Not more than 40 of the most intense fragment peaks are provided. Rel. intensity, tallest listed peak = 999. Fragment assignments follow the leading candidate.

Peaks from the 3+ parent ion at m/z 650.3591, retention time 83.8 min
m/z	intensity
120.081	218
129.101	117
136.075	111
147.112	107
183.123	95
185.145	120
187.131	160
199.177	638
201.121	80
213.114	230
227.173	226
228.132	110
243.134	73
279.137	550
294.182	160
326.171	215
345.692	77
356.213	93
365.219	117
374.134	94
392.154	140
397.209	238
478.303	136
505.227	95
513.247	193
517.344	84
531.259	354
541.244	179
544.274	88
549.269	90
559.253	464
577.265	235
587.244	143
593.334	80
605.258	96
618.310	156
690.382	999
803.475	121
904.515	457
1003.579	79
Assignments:
- 147.112: y1
- 294.182: y2
- 365.219: y3
- 478.303: y4
- 593.334: y5
- 690.382: y6
- 345.692: y6 2+
- 803.475: y7
- 904.515: y8
- 1003.579: y9
- 227.173: b2
- 356.213: b3
- 618.310: b5
- 129.101: y1-H2O
- 199.177: a2
- 228.132: LN internal
- 243.134: IE internal
- 326.171: IPD internal
- 397.209: PDLA internal
- 505.227: IEFD internal
- 544.274: PDLAF internal
- 120.081: imm F
Best hit: LIEFDLNTVTIPDLAFK
Est. probability: 99%
Close rivals: n/a
Mass error: -0.1 ppm
Share of listed intensity explained: 57%
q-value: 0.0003
Precursor neutral mass: 1948.055 Da
Residues whose order the peaks leave open: F4-D5, L6-T8

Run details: Protease for the digest: trypsin.